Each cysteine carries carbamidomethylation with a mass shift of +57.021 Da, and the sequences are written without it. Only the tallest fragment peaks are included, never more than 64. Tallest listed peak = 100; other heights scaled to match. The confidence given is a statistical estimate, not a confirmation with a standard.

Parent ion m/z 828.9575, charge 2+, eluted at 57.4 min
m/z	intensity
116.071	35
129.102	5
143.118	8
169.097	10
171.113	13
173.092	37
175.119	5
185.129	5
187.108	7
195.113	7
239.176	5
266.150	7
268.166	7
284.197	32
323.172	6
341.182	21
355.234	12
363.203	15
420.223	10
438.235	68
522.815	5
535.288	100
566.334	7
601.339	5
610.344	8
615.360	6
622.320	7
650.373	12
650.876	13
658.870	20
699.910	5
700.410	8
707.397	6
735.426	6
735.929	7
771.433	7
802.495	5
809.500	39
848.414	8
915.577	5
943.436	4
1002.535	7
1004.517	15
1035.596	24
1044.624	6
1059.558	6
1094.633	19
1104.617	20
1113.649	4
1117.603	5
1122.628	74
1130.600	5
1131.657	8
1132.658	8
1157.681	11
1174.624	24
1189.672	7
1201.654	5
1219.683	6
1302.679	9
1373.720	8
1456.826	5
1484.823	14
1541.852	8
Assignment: GLLAQGLRPESPPPAGP, very high
Modifications: none
Formula: C74H121N21O22
Theoretical neutral mass: 1655.8995 Da
Error: +0.6 ppm
Source protein: Protein Niban 2 (NIBAN2, Q96TA1)
Protein's organism: Homo sapiens
Neutral mass: 1655.900 Da
Residues the ladder does not order: G1-L2, P9-E10
Assigned peaks: y1+ at 116.07; y2+ at 173.09; y4+ at 341.18; y5+ at 438.24; y6+ at 535.29; y7+ at 622.32; y9+ at 848.41; y10+ at 1004.52; y11+ at 1117.60; y12+ at 1174.62; y13+ at 1302.68; y14+ at 1373.72; b2+ at 171.11; b3+ at 284.20; b4+ at 355.23; b8+ at 809.50; b10+ at 1035.60; b11+ at 1122.63; b12+ at 1219.68; b12++ at 610.34; b13++ at 658.87; b14++ at 707.40; b15+ at 1484.82; b16+ at 1541.85; b16++ at 771.43; y4-H2O+ at 323.17; b11-H2O+ at 1104.62; b12-H2O++ at 601.34; a2+ at 143.12; a11+ at 1094.63; a15+ at 1456.83; int. PA at 169.10; int. LA at 185.13; int. PP at 195.11; int. PPA at 266.15; int. PPPA at 363.20; int. PPPAG at 420.22

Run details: Sample source (organism): Homo sapiens. Experimental condition: material: bladder tissue; method: LC-MS/MS, Q Exactive HF. The method of fragmentation was HCD.